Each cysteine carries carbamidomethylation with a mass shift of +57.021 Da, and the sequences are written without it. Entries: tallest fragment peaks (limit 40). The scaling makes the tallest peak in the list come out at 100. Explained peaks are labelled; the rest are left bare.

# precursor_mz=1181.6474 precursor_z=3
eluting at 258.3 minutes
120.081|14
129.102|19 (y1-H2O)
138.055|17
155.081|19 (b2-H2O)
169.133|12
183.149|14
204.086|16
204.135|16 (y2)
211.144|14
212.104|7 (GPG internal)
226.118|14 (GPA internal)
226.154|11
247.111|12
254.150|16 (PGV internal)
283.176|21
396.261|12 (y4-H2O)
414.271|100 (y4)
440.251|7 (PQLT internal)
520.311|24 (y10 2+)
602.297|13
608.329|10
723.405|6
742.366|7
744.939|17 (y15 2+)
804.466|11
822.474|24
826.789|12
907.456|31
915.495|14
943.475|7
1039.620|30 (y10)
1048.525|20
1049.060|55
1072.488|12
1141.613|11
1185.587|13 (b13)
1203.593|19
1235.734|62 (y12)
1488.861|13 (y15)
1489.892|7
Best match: ATSGPAAMASQVLTQSAQLALGPGVPVPQLTSVPLGK [0.60]

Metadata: The biological material was derived from Homo sapiens. Proteolysis was carried out with trypsin. Precursor fragmentation: HCD.